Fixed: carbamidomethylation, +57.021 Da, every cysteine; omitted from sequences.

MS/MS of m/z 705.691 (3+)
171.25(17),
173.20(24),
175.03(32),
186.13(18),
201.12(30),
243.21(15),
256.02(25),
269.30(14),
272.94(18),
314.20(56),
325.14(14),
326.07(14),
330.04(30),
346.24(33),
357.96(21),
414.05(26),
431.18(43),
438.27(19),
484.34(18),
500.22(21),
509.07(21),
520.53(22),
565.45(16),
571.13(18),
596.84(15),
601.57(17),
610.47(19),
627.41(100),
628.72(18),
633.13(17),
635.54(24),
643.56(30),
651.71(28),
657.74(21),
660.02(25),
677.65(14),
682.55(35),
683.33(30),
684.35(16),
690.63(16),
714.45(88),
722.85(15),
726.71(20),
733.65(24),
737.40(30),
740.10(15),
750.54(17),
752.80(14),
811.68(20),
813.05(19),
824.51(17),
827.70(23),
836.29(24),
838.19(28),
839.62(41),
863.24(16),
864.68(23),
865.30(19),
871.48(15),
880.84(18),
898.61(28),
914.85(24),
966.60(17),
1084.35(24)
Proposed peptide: AEEIGLVVMDCALSPVQQR, probability 0.99
Modifications: only the fixed ones | Elemental formula: C89H151N25O30S2 | Calculated monoisotopic mass: 2114.0500 Da | Explained intensity: 33% | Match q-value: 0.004 | Protein match: GTPase HflX (hflX, A0A2N9AQC5) | Residues: 102-120 | Organism: Methylorubrum extorquens | Stretches of unproven order: A1-E2, I4-G5, L6-V8, M9-C11, P15-V16
Explained peaks: {"173.20": "a2", "175.03": "y1", "201.12": "b2", "314.20": "y5^2", "330.04": "b3", "357.96": "y6^2", "431.18": "y3", "500.22": "b5", "627.41": "y5", "714.45": "y6", "811.68": "b8", "827.70": "y7", "898.61": "y8"}

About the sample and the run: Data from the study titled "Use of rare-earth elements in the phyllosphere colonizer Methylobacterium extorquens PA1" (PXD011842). Biological source: Methylorubrum extorquens PA1. The sample: strain: PA1; material: bacterial cells. Enzyme: trypsin. Instrument: Orbitrap Fusion, HCD. MS2 resolution: low (0.5 m/z tolerance).